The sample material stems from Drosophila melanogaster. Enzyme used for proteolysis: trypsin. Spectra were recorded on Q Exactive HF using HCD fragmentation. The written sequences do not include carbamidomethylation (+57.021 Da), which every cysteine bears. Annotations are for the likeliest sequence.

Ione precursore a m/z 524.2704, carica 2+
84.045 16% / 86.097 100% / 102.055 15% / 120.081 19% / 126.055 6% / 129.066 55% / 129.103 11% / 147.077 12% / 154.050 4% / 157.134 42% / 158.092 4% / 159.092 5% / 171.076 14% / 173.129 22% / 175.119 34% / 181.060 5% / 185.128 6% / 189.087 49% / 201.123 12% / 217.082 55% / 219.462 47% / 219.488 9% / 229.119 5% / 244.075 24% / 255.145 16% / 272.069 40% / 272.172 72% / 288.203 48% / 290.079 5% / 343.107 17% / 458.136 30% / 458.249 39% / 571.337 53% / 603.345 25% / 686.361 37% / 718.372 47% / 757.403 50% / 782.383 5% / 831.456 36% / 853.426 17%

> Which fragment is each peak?
Imm-E-18 84.05, Imm-L/I 86.10, Imm-E 102.06, y1-17 158.09, y1 175.12, a2 189.09, b2 217.08, y2 288.20, y5 603.35, y6 718.37, y7 831.46

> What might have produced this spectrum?
SEIDSIDLR
Confidence in the match: 99%

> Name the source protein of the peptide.
RE01362p (SpdS, Q86P04), residues 268 to 276.

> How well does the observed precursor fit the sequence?
The expected m/z is 524.2695, making the error +1.8 ppm.

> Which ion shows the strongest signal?
You are looking at Imm-L/I at m/z 86.097, which corresponds to the immonium ion of leucine or isoleucine.